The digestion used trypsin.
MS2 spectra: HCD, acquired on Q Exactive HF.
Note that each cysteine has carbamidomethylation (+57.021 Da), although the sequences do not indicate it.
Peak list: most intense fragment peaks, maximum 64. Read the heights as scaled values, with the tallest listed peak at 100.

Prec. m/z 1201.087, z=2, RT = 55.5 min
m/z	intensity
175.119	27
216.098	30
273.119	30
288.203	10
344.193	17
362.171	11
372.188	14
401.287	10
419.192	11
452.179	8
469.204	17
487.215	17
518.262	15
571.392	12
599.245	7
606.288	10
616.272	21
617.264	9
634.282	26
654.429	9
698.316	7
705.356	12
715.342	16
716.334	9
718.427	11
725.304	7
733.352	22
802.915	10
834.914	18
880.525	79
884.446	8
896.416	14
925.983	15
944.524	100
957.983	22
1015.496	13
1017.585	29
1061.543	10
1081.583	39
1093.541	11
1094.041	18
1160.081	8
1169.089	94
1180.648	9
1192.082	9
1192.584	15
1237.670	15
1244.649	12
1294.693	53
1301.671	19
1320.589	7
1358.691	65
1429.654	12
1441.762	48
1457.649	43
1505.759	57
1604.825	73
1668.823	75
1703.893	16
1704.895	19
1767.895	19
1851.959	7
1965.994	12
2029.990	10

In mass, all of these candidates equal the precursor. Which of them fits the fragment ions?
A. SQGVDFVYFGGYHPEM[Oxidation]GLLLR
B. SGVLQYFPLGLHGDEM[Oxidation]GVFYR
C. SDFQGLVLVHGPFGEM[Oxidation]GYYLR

SQGVDFVYFGGYHPEM[Oxidation]GLLLR, labeled A. Matched fragment ions of the b and y series: 28 for A, 1 for B and 2 for C.

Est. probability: 99%
Marked peaks: y(1)+ at 175.119, y(2)+ at 288.203, y(3)+ at 401.287, y(5)+ at 571.392, y(6)+ at 718.427, y(8)+ at 944.524, y(9)+ at 1081.583, y(10)+ at 1244.649, y(11)+ at 1301.671, y(12)+ at 1358.691, y(13)+ at 1505.759, y(14)+ at 1668.823, y(14)++ at 834.914, y(15)+ at 1767.895, y(15)++ at 884.446, y(16)++ at 957.983, y(17)+ at 2029.990, y(17)++ at 1015.496, y(19)++ at 1093.541, b(2)+ at 216.098, b(3)+ at 273.119, b(4)+ at 372.188, b(5)+ at 487.215, b(6)+ at 634.282, b(7)+ at 733.352, b(8)+ at 896.416, b(12)+ at 1320.589, b(13)+ at 1457.649, y(6)-CH4SO+ at 654.429, y(8)-CH4SO+ at 880.525, y(9)-CH4SO+ at 1017.585, y(10)-CH4SO+ at 1180.648, y(11)-CH4SO+ at 1237.670, y(12)-CH4SO+ at 1294.693, y(13)-CH4SO+ at 1441.762, y(14)-CH4SO+ at 1604.825, y(14)-CH4SO++ at 802.915, y(15)-CH4SO+ at 1703.893, y(16)-CH4SO++ at 925.983, y(17)-CH4SO+ at 1965.994, y(19)-CH4SO++ at 1061.543, b(5)-H2O+ at 469.204, b(6)-H2O+ at 616.272, b(7)-H2O+ at 715.342, a(4)+ at 344.193, a(6)+ at 606.288, a(7)+ at 705.356, a(13)+ at 1429.654, parent-CH4SO++ at 1169.089, parent-H2O++ at 1192.082, parent-NH3++ at 1192.584, int VDF at 362.171, int GVDF at 419.192, y(19)++ isotope at 1094.041, y(15)-CH4SO+ isotope at 1704.895